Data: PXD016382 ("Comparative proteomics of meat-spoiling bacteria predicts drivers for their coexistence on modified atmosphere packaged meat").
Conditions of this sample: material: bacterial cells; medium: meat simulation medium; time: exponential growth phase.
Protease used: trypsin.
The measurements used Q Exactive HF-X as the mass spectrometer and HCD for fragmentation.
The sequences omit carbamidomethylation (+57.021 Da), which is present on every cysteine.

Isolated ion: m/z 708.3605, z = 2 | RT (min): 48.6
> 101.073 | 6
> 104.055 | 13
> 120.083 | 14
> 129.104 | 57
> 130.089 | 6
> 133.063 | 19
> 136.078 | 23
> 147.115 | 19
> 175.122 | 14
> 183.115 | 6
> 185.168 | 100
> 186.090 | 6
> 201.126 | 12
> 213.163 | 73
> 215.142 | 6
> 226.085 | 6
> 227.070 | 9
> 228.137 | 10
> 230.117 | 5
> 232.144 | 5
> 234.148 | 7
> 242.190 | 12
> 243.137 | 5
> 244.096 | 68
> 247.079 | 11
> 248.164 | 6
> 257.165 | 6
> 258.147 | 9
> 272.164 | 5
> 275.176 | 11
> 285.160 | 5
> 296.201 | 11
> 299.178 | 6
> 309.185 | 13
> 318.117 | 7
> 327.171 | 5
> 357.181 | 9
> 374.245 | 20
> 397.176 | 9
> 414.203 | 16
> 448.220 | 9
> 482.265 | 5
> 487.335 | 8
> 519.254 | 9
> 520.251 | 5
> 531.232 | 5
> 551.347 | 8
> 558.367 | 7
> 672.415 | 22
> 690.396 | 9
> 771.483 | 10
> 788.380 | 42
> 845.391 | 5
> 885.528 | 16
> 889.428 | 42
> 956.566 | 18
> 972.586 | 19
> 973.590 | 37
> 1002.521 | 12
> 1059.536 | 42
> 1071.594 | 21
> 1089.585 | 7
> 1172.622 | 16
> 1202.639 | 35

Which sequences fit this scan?
  DQLGITPQSWDR [almost certain, 99%]

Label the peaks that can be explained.
101.073 imm Q, 175.122 y1, 226.085 b2-H2O, 227.070 b2-NH3, 244.096 b2, 272.164 int(GIT), 299.178 int(QLG), 327.171 int(TPQ), 357.181 b3, 397.176 b4-NH3, 414.203 b4, 788.380 y6, 889.428 y7, 1002.521 y8, 1059.536 y9, 1172.622 y10
Another precursor seems to contribute: LVMDANVNAIVQK [z=2] - 147.115 y1, 213.163 b2, 275.176 y2, 374.245 y3, 558.367 y5, 672.415 y6, 771.483 y7, 885.528 y8, 956.566 y9, 1071.594 y10, 1202.639 y11